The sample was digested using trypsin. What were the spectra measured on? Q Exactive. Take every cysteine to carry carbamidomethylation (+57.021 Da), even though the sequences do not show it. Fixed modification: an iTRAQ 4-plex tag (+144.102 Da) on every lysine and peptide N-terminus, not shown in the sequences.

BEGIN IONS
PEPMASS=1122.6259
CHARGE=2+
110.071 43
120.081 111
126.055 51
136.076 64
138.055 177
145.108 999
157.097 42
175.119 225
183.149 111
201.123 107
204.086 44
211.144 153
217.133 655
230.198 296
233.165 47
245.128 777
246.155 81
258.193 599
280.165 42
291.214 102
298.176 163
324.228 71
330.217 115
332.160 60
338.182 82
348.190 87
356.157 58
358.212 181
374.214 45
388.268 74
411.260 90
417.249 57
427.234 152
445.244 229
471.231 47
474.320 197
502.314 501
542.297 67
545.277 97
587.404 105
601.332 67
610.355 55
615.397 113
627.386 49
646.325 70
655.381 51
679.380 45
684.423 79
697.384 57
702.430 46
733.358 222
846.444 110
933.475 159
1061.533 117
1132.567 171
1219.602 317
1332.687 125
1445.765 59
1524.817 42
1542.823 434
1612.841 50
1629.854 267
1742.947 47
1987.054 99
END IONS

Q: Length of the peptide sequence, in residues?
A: 20 residues long.

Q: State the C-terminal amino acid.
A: Arginine, symbol R.

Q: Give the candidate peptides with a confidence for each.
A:
* IPFISPLLSAQSISTGNQAR | 99%

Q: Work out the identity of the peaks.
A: imm. F (120.081); cleaved tag (145.108); y1 (175.119); int. PL-CO (183.149); int. IS (201.123); int. PL (211.144); int. PF-CO (217.133); a1 (230.198); int. PF (245.128); y2 (246.155); b1 (258.193); int. ISP-H2O (280.165); int. ISP (298.176); int. PLL (324.228); int. FIS (348.190); int. PFI (358.212); y3 (374.214); int. ISPL (411.260); int. PFIS (445.244); y4-NH3 (471.231); a3 (474.320); b3 (502.314); int. PFISP (542.297); y5 (545.277); a4 (587.404); int. PLLSAQ (610.355); b4 (615.397); y6 (646.325); int. PFISPL (655.381); b5-H2O (684.423); b5 (702.430); y7 (733.358); y8 (846.444); y9 (933.475); y10 (1061.533); y11 (1132.567); y12 (1219.602); y13 (1332.687); y14 (1445.765); y15-H2O (1524.817); y15 (1542.823); y16-NH3 (1612.841); y16 (1629.854); y17 (1742.947); y19 (1987.054)

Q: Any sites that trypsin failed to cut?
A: No.